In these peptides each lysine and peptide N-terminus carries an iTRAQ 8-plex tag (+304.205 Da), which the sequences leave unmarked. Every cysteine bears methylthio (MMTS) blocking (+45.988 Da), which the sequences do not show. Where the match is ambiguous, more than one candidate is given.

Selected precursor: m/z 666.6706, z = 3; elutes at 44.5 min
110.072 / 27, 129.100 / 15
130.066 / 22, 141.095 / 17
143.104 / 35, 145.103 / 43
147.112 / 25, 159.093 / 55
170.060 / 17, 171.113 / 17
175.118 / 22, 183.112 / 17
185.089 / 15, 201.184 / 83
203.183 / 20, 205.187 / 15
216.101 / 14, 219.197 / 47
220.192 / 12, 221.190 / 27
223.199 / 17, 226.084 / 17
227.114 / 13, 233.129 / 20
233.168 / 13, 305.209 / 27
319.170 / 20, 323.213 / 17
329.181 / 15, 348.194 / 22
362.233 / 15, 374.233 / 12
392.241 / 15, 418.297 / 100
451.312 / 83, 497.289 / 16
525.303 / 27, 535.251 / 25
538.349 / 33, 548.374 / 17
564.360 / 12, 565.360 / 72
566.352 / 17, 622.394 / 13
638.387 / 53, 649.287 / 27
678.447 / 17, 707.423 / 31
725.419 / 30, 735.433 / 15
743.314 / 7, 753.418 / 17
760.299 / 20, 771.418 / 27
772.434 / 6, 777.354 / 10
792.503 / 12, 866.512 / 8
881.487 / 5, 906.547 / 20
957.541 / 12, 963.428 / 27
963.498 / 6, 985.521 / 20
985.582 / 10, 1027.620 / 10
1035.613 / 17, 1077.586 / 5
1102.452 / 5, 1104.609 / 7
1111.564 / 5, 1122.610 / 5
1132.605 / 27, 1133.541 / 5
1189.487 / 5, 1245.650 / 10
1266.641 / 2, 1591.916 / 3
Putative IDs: {"IFINNEWQNSESGR": "99%"}
Formula: C80[13C]7H132N25[15N]O28
Calculated monoisotopic mass: 1996.9910 Da
Precursor mass error: -0.5 ppm
Backbone bonds with an ion: 11 of 13
Protein: Retinal dehydrogenase 2 (ALDH1A2, O94788)
Taxon: Homo sapiens
Measured neutral mass: 1996.990 Da
Residues the ladder does not order: S10-E11, S12-G13
Peak labels:
immonium W	159.093
y(1)	175.118
y(4)-NH3(2+)	216.101
y(3)	319.170
b(1)	418.297
y(5)	535.251
b(2)	565.360
y(6)	649.287
b(3)	678.447
y(7)	777.354
b(4)	792.503
b(5)	906.547
y(8)	963.428
y(10)-NH3	1189.487

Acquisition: The sample was obtained from Homo sapiens. Experimental condition: strain: Calu-3; material: cells. Proteins were cut into peptides with trypsin. MS instrument: TripleTOF 5600.